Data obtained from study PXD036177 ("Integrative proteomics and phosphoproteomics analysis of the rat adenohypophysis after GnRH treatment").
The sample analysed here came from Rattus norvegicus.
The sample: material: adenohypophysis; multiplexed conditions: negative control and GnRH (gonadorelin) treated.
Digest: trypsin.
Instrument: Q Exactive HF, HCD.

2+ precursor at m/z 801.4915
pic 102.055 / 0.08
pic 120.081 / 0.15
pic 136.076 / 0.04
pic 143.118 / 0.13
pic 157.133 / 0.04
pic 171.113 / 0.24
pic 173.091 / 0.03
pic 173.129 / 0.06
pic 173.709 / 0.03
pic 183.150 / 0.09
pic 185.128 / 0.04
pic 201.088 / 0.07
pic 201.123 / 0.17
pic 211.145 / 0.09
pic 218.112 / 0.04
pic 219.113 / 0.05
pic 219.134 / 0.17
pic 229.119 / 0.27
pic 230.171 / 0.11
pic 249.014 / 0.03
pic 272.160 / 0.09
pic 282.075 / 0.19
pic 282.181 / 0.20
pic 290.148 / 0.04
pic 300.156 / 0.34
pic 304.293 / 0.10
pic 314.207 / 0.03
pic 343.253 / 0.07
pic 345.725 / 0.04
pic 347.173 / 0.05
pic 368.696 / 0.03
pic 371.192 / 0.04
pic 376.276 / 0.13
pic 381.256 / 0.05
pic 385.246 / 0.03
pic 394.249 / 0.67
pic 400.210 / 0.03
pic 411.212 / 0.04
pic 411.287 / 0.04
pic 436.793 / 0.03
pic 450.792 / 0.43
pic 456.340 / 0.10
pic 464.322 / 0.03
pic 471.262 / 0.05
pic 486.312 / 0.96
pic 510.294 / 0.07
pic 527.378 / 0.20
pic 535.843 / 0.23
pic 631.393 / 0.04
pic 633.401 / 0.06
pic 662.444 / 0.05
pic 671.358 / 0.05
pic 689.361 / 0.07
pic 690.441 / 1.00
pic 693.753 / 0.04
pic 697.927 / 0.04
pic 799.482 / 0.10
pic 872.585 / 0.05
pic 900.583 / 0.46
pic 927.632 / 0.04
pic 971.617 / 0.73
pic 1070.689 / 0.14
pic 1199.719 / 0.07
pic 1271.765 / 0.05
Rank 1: (tmt)-LIAYPIAVEALSL
Conf.: 99%
Chemical formula: C74[13C]4H129N14[15N]O20 | Theoretical neutral mass: 1600.9643 Da | Bond coverage: 9 of 12 | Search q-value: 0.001 | Species: Escherichia coli | Precursor neutral mass: 1600.968 Da | Termini: one end was not made by the enzyme | Residues whose order the peaks leave open: P5-I6, A10-L11, S12-L13
Fragment annotation: 102.055 [Imm-E]; 136.076 [Imm-Y]; 201.123 [y2-H2O]; 219.134 [y2]; 230.171 [cleaved tag]; 272.160 [ALS internal]; 282.181 [PIA internal]; 300.156 [AVE internal]; 314.207 [y3-H2O]; 343.253 [b1]; 371.192 [AVEA internal]; 385.246 [y4-H2O]; 456.340 [b2]; 510.294 [PIAVE internal]; 527.378 [b3]; 662.444 [a4]; 690.441 [b4]; 872.585 [a6]; 900.583 [b6]; 971.617 [b7]; 1070.689 [b8]; 1199.719 [b9]